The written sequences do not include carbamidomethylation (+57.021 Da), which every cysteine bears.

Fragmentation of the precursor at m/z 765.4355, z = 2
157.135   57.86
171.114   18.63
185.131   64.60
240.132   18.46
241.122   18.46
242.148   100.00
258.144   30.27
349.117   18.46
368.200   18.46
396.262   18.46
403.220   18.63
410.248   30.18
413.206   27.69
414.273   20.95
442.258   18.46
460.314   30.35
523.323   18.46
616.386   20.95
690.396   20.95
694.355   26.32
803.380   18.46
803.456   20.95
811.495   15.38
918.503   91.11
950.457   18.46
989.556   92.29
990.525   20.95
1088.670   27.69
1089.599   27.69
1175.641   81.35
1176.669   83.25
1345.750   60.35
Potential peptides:
1) AIGLSVADLTESILK (0.99)
Molecular formula: C68H120N16O23
Precursor error: -9.7 ppm
Backbone bonds with an ion: 8 of 14
Termini: one end was not made by the enzyme
Labelled peaks:
a2 157.14
b2 185.13
int. GLS-H2O 240.13
b3 242.15
int. GLS 258.14
b5 442.26
y4 460.31
b6-H2O 523.32
y6 690.40
y8 918.50
y9 989.56
y11 1175.64
y13 1345.75

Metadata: Organisms in this study: Pan troglodytes and Pongo pygmaeus. Enzyme used for proteolysis: trypsin. The instrument in this experiment was Orbitrap Fusion.